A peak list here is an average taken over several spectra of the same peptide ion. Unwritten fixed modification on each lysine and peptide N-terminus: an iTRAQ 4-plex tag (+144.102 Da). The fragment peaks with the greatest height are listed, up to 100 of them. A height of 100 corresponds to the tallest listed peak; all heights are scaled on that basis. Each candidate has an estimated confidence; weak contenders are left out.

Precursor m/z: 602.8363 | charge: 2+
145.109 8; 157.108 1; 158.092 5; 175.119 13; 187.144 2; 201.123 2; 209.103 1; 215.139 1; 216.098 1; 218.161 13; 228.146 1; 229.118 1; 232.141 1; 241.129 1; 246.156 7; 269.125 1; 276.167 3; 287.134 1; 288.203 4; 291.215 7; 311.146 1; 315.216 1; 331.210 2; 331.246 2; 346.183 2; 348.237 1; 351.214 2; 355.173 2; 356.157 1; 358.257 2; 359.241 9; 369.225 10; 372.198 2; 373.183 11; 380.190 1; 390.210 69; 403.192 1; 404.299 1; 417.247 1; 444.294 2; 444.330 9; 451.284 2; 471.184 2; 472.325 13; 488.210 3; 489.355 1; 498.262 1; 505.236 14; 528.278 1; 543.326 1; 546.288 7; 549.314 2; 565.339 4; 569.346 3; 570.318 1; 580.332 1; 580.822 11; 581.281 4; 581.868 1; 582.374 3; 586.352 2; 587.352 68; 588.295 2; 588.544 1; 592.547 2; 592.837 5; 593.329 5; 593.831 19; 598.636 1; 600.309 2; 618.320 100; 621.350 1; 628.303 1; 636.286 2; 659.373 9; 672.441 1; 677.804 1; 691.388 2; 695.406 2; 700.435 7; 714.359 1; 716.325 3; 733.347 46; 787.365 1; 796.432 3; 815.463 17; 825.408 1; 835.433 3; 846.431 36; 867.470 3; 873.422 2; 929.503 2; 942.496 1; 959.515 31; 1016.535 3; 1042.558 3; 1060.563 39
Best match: TLLDIDNTR (confident)
Modified residues: only the fixed ones | Intensity explained: 73% | Backbone bonds with an ion: 8 of 8 | Residues the ladder does not order: none
Labelled peaks: 145.109 [whole tag] | 157.108 [y1-H2O] | 158.092 [y1-NH3] | 175.119 [y1] | 201.123 [int. LD-CO] | 216.098 [int. NT] | 218.161 [a1] | 229.118 [int. LD] | 246.156 [b1] | 276.167 [y2] | 331.246 [a2] | 359.241 [b2] | 372.198 [y3-H2O] | 373.183 [y3-NH3] | 390.210 [y3] | 444.330 [a3] | 472.325 [b3] | 488.210 [y4-NH3] | 505.236 [y4] | 569.346 [b4-H2O] | 587.352 [b4] | 593.831 [precursor-H2O(2+)] | 600.309 [y5-H2O] | 618.320 [y5] | 672.441 [a5] | 700.435 [b5] | 716.325 [y6-NH3] | 733.347 [y6] | 815.463 [b6] | 846.431 [y7] | 929.503 [b7] | 942.496 [y8-NH3] | 959.515 [y8]

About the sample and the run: In terms of species, the sample is from Plasmodium falciparum. Fragmentation | HCD.